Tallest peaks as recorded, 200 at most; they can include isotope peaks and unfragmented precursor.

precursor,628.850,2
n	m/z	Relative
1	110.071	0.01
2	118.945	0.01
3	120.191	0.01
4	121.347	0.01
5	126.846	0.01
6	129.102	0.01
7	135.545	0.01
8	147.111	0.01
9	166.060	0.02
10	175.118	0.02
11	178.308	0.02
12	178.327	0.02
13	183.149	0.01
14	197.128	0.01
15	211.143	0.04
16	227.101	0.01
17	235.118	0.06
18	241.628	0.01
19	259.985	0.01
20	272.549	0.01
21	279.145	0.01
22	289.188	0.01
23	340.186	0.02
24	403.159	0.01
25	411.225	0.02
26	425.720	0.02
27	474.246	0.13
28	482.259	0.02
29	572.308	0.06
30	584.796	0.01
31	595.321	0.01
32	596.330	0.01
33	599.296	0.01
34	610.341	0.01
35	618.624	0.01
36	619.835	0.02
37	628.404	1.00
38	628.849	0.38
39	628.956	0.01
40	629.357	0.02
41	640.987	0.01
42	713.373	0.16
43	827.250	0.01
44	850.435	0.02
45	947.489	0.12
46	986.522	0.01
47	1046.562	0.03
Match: IPVPHPVMNPR (0.99)
Modified residues: none
Chemical formula: C57H93N17O13S
Order taken from the database: P6-P10
Peak labels:
ion	m/z
H immonium	110.071
y1	175.118
a2	183.149
int. PV	197.128
b2	211.143
int. PH	235.118
y7^2+	425.720
y8^2+	474.246
y10^2+	572.308
y5-NH3	599.296
precursor-H2O^2+	619.835
precursor^2+	628.849
y6	713.373
y7	850.435
y8	947.489
y9	1046.562

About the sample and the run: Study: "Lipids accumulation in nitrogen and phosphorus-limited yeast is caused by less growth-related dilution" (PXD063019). Species listed for the study: Yarrowia lipolytica and Rhodotorula toruloides. Experimental condition: strain: IFO0880; material: cells; method: label-free data-dependent acquisition, Orbitrap Fusion Lumos. Digested with trypsin. Precursors were fragmented using HCD.